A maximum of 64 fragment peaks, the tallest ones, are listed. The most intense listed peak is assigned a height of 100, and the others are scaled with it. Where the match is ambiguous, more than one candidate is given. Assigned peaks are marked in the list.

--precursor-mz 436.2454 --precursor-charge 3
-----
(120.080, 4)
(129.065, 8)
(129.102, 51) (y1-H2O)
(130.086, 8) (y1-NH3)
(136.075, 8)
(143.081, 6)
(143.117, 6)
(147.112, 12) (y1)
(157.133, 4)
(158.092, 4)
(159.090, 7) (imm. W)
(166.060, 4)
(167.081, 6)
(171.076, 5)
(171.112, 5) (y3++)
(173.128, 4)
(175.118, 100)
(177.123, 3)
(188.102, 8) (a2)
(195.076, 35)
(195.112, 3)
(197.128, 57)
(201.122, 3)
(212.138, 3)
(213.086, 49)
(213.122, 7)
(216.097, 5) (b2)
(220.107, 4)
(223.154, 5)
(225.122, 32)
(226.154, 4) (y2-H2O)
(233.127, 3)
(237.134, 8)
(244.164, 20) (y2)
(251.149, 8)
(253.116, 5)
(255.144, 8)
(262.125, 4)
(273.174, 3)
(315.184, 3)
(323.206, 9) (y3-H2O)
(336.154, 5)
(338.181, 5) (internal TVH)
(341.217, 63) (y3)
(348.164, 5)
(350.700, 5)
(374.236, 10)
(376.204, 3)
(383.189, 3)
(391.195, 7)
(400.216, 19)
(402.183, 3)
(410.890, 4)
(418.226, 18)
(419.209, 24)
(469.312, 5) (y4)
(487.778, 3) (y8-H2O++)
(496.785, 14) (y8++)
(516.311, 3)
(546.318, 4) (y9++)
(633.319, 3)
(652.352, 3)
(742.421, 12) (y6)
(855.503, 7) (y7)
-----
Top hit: NTVHLSWKPPK
Match probability: 99%
Theoretical neutral mass: 1305.7194 Da
Error: -3.8 ppm
Intensity explained: 32%
Precursor neutral mass: 1305.714 Da
Residues whose order the peaks leave open: N1-T2, S6-W7

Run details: This one is from Mus musculus. Experimental condition: strain: C57BL/6J; material: quadriceps muscle; extract: multiplexed kinase inhibitor bead enrichment. Digested with trypsin. The spectra come from Q Exactive HF, and fragmentation was by HCD.